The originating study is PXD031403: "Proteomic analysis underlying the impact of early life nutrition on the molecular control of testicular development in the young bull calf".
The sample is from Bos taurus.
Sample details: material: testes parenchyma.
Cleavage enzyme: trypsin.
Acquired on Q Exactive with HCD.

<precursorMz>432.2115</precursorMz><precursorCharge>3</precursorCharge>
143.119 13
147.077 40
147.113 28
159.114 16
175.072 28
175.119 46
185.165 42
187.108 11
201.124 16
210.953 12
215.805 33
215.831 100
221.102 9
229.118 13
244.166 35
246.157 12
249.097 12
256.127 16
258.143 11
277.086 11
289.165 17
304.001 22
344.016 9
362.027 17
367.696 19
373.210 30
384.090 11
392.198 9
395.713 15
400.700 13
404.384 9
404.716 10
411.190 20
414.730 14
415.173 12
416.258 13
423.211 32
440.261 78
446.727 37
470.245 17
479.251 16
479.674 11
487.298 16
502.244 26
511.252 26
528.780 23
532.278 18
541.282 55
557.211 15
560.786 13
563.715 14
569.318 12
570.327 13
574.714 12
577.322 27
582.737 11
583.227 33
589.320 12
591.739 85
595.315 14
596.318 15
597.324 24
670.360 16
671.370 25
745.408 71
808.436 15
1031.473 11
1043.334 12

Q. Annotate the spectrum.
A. {"147.077": "a2", "175.072": "b2", "175.119": "y1", "256.127": "b3-H2O", "289.165": "y5++", "373.210": "y7++", "414.730": "y8-CH4SO++", "440.261": "y4", "446.727": "y8++", "479.251": "y9-CH4SO++", "502.244": "y9-H2O++", "511.252": "y9++", "560.786": "y10++", "577.322": "y5", "745.408": "y7"}

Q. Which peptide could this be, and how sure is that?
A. SSVEM[Oxidation]PAHPAPR (firm)